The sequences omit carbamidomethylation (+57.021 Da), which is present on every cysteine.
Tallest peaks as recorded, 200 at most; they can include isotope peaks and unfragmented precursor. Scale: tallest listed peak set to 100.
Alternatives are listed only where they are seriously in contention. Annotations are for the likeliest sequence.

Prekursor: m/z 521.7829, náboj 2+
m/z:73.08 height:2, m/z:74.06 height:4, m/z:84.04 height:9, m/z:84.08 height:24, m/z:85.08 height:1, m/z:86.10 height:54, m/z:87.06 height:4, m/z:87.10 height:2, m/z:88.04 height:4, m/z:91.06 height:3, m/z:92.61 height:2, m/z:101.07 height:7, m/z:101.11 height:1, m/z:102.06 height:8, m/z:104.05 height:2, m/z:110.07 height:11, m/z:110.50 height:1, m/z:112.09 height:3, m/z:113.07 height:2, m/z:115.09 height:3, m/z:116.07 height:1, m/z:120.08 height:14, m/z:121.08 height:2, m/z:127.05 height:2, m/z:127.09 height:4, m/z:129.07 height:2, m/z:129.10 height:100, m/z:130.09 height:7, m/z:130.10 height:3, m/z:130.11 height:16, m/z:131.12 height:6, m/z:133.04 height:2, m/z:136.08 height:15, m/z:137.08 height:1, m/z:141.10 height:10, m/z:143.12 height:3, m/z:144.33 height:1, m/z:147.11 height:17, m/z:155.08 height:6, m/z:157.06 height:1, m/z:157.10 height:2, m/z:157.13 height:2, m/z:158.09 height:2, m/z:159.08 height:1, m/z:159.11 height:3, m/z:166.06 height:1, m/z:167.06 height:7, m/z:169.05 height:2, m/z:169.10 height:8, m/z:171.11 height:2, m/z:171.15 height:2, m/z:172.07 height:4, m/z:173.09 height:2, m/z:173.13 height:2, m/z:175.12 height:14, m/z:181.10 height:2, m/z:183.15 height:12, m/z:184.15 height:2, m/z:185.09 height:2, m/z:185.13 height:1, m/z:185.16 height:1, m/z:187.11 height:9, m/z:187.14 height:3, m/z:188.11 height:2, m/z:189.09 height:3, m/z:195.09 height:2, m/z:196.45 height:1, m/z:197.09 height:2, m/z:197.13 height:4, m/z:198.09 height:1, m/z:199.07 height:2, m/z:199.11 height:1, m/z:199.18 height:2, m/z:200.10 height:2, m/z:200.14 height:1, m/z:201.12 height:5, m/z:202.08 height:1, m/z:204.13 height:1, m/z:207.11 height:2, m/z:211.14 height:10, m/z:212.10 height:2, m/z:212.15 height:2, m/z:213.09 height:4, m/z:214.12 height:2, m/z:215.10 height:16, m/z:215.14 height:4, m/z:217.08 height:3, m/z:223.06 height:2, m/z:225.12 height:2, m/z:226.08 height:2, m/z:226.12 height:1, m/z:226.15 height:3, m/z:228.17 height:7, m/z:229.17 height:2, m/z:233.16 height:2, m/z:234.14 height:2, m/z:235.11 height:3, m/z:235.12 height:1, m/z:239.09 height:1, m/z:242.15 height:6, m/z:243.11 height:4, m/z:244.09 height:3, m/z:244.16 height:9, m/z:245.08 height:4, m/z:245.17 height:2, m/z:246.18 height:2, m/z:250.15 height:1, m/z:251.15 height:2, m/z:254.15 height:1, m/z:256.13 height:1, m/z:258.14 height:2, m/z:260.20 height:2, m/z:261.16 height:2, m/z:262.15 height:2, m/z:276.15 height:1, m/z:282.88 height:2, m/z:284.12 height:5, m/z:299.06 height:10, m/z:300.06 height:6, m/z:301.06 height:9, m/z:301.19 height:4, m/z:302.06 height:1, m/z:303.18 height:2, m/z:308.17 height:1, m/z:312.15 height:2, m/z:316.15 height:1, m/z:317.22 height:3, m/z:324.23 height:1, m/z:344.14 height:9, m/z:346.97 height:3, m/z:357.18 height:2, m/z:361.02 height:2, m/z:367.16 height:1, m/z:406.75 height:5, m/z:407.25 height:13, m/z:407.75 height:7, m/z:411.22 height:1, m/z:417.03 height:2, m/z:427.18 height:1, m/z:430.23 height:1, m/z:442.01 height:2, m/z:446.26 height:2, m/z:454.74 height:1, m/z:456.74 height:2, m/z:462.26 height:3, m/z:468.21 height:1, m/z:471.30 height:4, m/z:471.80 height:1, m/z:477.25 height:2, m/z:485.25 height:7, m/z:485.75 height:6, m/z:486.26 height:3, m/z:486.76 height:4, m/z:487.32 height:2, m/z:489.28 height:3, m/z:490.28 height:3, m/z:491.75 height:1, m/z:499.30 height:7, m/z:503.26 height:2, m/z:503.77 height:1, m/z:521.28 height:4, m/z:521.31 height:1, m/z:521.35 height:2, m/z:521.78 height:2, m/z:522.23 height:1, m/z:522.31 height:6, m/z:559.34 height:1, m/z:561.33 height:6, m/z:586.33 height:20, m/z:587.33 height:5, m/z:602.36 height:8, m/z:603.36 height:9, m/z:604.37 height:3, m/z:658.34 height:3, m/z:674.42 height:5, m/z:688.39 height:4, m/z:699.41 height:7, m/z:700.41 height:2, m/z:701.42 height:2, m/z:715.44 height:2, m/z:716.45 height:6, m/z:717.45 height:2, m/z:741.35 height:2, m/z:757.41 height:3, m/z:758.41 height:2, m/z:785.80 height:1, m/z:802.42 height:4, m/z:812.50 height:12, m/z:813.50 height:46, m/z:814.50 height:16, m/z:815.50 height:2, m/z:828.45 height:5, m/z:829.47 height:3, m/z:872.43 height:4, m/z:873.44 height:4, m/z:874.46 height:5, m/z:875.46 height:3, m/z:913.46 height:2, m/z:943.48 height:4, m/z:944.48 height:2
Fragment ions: 175.12: y1 +R, 499.30: y4 +PNI, 250.15: y4++, 586.33: y5 +S, 699.41: y6 +I, 828.45: y7 +E, 943.48: y8 +D, 215.10: b2 +VD, 344.14: b3 +E, 158.09: y1-NH3, 197.09: b2-H2O, 187.11: a2, 316.15: a3, 521.78: prec++, 84.04: Imm-E-H2O, 86.10: Imm-L/I, 87.06: Imm-N, 88.04: Imm-D, 102.06: Imm-E, 112.09: Imm-R-NH3, 87.10: Imm-L/I M+1, 188.11: a2 M+1, 587.33: y5 M+1, 700.41: y6 M+1, 944.48: y8 M+1
Call: VDEISPNIR
Confidence: 90%
Modifications: none; Molecular formula: C44H75N13O16; Precursor error: +5.5 ppm; Matched intensity: 20%; Precursor neutral mass: 1041.551 Da; Order taken from the database: P6-I8

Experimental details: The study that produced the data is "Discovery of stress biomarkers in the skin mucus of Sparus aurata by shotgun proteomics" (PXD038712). The sample under study is from Sparus aurata. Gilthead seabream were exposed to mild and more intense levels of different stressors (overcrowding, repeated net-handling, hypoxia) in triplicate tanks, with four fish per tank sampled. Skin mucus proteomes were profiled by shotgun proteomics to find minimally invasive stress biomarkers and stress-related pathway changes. Experimental condition: material: skin mucus; treatment: repeated net-handling. Protease used: trypsin. Which instrument? Q Exactive.